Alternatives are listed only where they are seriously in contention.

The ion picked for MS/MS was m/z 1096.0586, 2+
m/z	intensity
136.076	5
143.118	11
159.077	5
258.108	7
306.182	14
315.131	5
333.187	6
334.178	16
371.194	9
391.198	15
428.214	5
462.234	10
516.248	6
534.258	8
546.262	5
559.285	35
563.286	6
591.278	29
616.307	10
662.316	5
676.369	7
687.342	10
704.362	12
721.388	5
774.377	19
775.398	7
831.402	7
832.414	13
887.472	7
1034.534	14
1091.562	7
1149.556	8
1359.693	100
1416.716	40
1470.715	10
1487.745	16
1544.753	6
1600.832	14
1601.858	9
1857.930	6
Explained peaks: 1359.693 (y12) | 559.285 (y5) | 591.278 (b5) | 774.377 (y7) | 1487.745 (y13) | 334.178 (b2) | 391.198 (b3) | 1034.534 (y9) | 306.182 (a2) | 1600.832 (y14) | 832.414 (b7) | 704.362 (b6) | 143.118 (a1) | 462.234 (b4) | 687.342 (y6) | 1470.715 (y13-NH3) | 371.194 (ELQ internal) | 1149.556 (y10) | 887.472 (y8) | 258.108 (GAE internal) | 676.369 (a6) | 563.286 (a5) | 333.187 (y3) | 1857.930 (y17) | 136.076 (immonium Y) | 159.077 (AS internal)
Interpretation: [+57.0215]-LYGAELQPLDFISQPEASR
Confidence: fair
Neutral mass: 2190.103 Da

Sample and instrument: Source organism: Danio rerio. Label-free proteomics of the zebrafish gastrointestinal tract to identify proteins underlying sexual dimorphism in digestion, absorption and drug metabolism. Recorded for this sample: material: gastrointestinal tract. Enzyme: trypsin. Instrument: Q Exactive HF; fragmentation: HCD.